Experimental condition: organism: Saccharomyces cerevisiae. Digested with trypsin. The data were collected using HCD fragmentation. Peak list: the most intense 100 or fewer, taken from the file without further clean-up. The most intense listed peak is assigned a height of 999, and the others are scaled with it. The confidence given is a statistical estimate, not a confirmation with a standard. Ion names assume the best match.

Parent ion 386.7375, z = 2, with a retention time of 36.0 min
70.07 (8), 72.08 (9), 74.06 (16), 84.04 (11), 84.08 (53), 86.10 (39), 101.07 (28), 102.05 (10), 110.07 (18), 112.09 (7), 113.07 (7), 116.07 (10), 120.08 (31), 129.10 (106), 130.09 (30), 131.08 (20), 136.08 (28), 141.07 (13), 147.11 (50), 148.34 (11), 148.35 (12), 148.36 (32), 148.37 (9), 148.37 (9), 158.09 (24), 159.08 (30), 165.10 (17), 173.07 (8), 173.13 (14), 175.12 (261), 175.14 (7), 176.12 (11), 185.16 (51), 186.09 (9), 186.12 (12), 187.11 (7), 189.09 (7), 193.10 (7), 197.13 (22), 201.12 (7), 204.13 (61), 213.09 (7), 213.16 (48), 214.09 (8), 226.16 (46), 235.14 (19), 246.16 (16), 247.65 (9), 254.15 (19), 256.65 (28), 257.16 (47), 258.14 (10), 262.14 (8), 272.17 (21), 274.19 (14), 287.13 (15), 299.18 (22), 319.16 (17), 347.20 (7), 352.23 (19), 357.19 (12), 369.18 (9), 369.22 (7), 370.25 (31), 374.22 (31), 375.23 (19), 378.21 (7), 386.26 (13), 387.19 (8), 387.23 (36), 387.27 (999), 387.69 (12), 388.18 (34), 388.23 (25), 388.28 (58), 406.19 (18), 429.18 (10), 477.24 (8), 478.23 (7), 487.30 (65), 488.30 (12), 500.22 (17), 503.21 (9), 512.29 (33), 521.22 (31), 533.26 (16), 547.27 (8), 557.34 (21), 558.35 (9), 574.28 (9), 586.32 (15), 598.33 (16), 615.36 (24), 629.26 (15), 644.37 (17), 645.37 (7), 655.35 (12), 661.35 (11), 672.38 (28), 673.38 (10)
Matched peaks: immonium P 70.07; immonium T 74.06; immonium K-17 84.08; immonium L/I 86.10; immonium R-17 112.09; y1-17 158.09; y1 175.12; y1 iso1 176.12; y2 246.16; y3 347.20; y5 557.34; y5 iso1 558.35; y6 644.37; y6 iso1 645.37
Top candidate: KSPITAR
Conf.: strong, 95%
Modifications: none; Elemental formula: C33H61N11O10; Theoretical neutral mass: 771.4603 Da; Share of listed intensity explained: 15%; Bonds covered: 5 of 6; Measured neutral mass: 771.460 Da